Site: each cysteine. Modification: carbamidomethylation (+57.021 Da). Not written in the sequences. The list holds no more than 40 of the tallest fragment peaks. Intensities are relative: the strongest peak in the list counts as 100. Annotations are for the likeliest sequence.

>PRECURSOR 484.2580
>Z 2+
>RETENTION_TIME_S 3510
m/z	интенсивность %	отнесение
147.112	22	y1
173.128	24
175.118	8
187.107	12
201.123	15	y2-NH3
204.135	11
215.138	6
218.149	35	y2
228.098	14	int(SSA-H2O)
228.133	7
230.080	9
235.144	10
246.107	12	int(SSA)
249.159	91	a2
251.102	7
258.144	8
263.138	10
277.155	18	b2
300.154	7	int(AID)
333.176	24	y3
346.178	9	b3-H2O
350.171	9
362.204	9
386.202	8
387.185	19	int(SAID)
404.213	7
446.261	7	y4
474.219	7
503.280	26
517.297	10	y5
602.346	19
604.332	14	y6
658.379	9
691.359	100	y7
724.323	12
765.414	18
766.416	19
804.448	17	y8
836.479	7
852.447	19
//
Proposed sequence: YLSSAIDAK - very strong, 99%
Mods: none
Elemental formula: C43H70N10O15
Theoretical neutral mass: 966.5022 Da
Precursor error: -0.8 ppm
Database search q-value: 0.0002
Organism: Bdellovibrio bacteriovorus
Precursor neutral mass: 966.501 Da

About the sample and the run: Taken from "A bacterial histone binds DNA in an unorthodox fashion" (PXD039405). Sample details: organism: Bdellovibrio bacteriovorus; material: cells; extract: whole cell extract; method: Q Exactive, HCD, 120 min gradient. The proteins underwent trypsin digestion. Which fragmentation method? HCD.